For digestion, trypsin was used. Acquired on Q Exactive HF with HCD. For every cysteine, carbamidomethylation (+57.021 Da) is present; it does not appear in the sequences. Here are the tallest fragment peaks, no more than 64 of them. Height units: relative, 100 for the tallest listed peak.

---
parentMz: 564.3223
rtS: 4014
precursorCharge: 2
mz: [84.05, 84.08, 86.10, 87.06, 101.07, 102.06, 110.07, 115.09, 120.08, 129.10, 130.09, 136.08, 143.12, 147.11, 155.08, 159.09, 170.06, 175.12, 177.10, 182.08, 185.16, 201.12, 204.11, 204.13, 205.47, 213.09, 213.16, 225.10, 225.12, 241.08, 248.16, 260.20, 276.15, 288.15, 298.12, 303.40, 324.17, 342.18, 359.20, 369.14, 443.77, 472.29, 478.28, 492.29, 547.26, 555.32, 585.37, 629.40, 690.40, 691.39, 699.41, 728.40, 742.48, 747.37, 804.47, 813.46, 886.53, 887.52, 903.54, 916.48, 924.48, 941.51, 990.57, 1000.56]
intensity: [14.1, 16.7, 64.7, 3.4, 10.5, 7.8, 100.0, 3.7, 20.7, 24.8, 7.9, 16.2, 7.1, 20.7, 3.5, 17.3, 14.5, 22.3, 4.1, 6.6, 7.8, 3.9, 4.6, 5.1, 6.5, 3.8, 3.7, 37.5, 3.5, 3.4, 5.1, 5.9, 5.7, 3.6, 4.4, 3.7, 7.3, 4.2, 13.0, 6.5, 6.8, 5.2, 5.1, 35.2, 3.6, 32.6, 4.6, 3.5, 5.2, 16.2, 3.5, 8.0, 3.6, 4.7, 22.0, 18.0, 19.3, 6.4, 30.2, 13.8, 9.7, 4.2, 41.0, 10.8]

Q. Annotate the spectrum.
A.
| m/z | ion |
|---|---|
| 175.12 | y1 +R |
| 478.28 | y4 +FVG |
| 691.39 | y6 +NV |
| 804.47 | y7 +I |
| 903.54 | y8 +V |
| 990.57 | y9 +S |
| 225.10 | b2 +HS |
| 324.17 | b3 +V |
| 555.32 | precursor-H2O²⁺ |
| 185.16 | int. VI-CO |
| 213.16 | int. VI |
| 86.10 | imm. L/I |
| 87.06 | imm. N |
| 110.07 | imm. H |
| 120.08 | imm. F |

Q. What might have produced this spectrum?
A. HSVINVFVGR
Match probability: 99%

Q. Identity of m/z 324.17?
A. The identity of the m/z 324.17 peak is b3: the first 3 residues (HSV), charge 1+.

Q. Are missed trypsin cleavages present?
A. No, none.